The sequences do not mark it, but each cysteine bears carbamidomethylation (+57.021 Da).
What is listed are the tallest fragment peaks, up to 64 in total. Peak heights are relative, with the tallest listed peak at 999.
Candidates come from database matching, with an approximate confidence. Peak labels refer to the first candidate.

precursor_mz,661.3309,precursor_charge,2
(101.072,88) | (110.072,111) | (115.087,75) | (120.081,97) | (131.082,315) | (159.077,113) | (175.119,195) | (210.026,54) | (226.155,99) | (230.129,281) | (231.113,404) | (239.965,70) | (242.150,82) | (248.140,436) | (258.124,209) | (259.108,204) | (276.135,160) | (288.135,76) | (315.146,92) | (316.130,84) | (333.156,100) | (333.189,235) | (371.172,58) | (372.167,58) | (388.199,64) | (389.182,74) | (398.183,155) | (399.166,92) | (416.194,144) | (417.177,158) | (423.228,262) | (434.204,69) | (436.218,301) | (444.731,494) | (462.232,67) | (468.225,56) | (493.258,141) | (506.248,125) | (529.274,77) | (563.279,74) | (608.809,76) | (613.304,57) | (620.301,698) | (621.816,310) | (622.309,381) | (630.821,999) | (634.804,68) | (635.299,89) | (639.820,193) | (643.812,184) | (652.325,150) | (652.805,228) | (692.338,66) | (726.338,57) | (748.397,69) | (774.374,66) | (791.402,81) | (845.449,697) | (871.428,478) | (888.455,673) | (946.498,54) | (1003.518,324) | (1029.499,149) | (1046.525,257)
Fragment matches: [(175.119, "y1 +R"), (333.189, "y3 +GT"), (462.232, "y4 +E"), (563.279, "y5 +T"), (620.301, "y6 +G"), (791.402, "y7 +K[Carbamyl]"), (888.455, "y8 +P"), (444.731, "y8++"), (1046.525, "y10 +GT"), (276.135, "b2 +QF"), (333.156, "b3 +G"), (434.204, "b4 +T"), (774.374, "y7-NH3"), (871.428, "y8-NH3"), (436.218, "y8-NH3++"), (1029.499, "y10-NH3"), (258.124, "b2-H2O"), (259.108, "b2-NH3"), (315.146, "b3-H2O"), (316.130, "b3-NH3"), (416.194, "b4-H2O"), (417.177, "b4-NH3"), (101.072, "a1"), (248.140, "a2"), (652.325, "prec-H2O++"), (131.082, "internal GT-CO"), (159.077, "internal GT"), (120.081, "Imm-F")]
Peptide call: QFGTPK[Carbamyl]GTEGTR
Confidence in the match: high
Alternative assignments: none close
Modified residues: carbamylation on K6
Mass error: +3.8 ppm
Bond coverage: 9 of 11
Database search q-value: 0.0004
Protein match: Uncharacterized protein (NITINOP_0616, A0A0S4KMK7)
Species: Candidatus Nitrospira
Residues the ladder does not order: Q1-F2, G10-T11

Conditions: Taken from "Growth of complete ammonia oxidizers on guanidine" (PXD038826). Source organism: Candidatus Nitrospira inopinata. The protein sample was treated with trypsin for digestion. Measured on Q Exactive HF (HCD).